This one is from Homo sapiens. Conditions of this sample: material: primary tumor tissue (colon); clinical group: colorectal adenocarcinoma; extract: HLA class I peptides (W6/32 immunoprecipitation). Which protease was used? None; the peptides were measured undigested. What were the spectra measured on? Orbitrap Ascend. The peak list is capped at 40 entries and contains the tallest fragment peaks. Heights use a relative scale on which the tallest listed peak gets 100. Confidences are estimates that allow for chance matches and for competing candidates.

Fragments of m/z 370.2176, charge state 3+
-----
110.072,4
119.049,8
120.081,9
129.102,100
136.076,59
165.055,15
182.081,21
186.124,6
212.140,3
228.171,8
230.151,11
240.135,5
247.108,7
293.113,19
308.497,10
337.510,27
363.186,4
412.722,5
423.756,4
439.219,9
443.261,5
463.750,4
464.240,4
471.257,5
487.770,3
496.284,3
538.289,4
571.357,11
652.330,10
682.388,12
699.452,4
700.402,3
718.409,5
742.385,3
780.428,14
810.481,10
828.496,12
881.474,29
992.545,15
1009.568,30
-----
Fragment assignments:
136.076	Y immonium
182.081	y(1)
212.140	internal-KT-18
228.171	b(2)
230.151	internal-KT
293.113	y(2)-18
439.219	y(3)
443.261	internal-TKNV
471.257	internal-NVKE
496.284	y(8)-18^2
538.289	y(4)
571.357	b(5)
652.330	y(5)
780.428	y(6)
881.474	y(7)
992.545	y(8)-17
1009.568	y(8)
First choice: VKTKNVKEY
Estimated confidence: 0.98
PTMs: none; Calculated monoisotopic mass: 1107.6288 Da; Precursor mass error: +1.9 ppm; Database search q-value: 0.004; Precursor neutral mass: 1107.631 Da; Order not shown by the fragments: K7-E8